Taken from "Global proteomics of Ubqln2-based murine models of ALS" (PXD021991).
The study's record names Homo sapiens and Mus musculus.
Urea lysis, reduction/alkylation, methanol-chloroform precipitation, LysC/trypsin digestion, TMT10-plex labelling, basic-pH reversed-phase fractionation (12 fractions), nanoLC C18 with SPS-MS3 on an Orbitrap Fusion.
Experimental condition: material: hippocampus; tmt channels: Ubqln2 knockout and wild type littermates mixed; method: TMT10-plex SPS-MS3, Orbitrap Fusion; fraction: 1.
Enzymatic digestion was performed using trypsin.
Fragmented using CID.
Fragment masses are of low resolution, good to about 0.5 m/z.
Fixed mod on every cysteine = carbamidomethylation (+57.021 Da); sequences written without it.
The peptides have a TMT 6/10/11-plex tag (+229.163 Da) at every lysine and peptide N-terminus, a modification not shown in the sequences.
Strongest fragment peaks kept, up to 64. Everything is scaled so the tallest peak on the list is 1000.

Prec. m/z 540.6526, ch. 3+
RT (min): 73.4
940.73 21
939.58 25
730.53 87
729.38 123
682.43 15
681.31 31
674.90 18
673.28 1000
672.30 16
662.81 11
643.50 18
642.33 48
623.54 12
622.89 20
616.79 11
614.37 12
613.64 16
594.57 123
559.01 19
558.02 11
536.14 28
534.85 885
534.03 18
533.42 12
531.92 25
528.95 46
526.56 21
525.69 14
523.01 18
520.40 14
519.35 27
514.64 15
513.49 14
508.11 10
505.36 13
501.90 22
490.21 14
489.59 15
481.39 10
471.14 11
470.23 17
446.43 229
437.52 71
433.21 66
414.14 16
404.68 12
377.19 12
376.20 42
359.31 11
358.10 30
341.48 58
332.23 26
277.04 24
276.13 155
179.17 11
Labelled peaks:
376.20  y1
377.19  y1 isotope
433.21  y2
446.43  y6 2+
594.57  b9 2+
642.33  b4
643.50  b4 isotope
681.31  y4
682.43  y4 isotope
729.38  b5
939.58  b7
Ranked matches: {"ELGISPIM[Oxidation]TGK": "99%"}
Modified residues: oxidation on M8
Chemical formula: C66[13C]8H128N14[15N]2O21S
Bonds covered: 5 of 10
Neutral mass: 1618.936 Da
Order not shown by the fragments: E1-I4, P6-I7, M8-T9